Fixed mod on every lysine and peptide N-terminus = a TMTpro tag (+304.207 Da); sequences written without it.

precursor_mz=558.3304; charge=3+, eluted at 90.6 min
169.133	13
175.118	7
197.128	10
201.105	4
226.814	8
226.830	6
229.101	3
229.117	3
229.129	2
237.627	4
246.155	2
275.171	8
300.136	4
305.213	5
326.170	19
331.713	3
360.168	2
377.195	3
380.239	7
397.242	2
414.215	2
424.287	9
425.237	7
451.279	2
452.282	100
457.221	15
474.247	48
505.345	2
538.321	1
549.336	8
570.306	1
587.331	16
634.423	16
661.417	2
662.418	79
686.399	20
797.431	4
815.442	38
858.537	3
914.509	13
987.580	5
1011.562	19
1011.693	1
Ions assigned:
175.118,y1 +R
246.155,y2 +A
377.195,y3 +M
474.247,y4 +P
237.627,y4²⁺
587.331,y5 +I
686.399,y6 +V
815.442,y7 +E
914.509,y8 +V
1011.562,y9 +P
452.282,b1 +F
549.336,b2 +P
662.418,b3 +L
858.537,b5 +PV
987.580,b6 +E
229.129,y2-NH3
360.168,y3-NH3
457.221,y4-NH3
229.117,y4-NH3²⁺
570.306,y5-NH3
797.431,y7-H2O
424.287,a1
634.423,a3
169.133,internal-PV-CO
197.128,internal-PV
201.105,internal-PM-CO
229.101,internal-PM
300.136,internal-PMA
326.170,internal-PVE
425.237,internal-PVEV
538.321,internal-PVEVI
305.213,intact tag
Possible sequences: {"FPLPVEVIPMAR": "99%"}
PTMs: only the fixed ones; Formula: C73[13C]7H130N16[15N]2O18S; Calculated monoisotopic mass: 1671.9707 Da; Explained intensity: 92%; Bonds covered: 11 of 11

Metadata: Proteolysis was carried out with trypsin. Run on Orbitrap Fusion Lumos.